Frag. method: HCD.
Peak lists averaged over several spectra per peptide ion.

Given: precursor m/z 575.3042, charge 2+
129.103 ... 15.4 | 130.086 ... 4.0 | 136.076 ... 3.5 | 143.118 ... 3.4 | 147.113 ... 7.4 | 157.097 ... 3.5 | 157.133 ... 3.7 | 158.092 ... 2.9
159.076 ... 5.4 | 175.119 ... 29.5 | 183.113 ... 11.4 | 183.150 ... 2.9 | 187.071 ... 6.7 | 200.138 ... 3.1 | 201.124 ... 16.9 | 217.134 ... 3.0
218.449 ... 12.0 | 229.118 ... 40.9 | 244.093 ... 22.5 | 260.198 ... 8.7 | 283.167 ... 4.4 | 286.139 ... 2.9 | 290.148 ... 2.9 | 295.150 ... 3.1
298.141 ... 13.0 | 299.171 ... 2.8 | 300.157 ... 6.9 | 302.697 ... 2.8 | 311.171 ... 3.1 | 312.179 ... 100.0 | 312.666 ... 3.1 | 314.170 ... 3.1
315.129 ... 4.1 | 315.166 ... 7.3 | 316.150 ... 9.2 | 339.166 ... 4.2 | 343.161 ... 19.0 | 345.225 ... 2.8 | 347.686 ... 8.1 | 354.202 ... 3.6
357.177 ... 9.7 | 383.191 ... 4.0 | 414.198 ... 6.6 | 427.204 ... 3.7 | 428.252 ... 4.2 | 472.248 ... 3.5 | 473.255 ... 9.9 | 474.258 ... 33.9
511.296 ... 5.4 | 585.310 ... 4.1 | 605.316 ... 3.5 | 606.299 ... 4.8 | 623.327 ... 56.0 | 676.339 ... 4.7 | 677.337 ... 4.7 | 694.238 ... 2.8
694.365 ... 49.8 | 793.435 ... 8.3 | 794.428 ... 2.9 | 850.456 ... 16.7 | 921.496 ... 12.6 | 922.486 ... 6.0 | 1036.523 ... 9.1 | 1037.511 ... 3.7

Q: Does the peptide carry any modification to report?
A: None.

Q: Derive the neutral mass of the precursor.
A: 1148.594 Da; that is (m/z − 1.00728) times 2.

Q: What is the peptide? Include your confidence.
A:
* IDAGVAPVDHR, very high, 99%

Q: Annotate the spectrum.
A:
129.103,GV-CO internal
157.097,GV internal
158.092,y1-NH3
159.076,DA-CO internal
175.119,y1
187.071,DA internal
201.124,a2
229.118,b2
244.093,DAG internal
295.150,y2-NH3
299.171,AGVA internal
300.157,b3
312.179,y2
339.166,b4-H2O
343.161,DAGV internal
347.686,y6 2+
357.177,b4
383.191,APVD internal
427.204,y3
605.316,y5-H2O
606.299,y5-NH3
623.327,y5
677.337,y6-NH3
694.365,y6
793.435,y7
794.428,y7 isotope
850.456,y8
921.496,y9
922.486,y9 isotope
1036.523,y10
1037.511,y10 isotope

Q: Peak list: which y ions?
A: y1, y2, y3, y5, y6, y7, y8, y9 and y10.

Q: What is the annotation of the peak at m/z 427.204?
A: The ion observed at m/z 427.204 is y3. It represents the last 3 residues (DHR), charge 1+.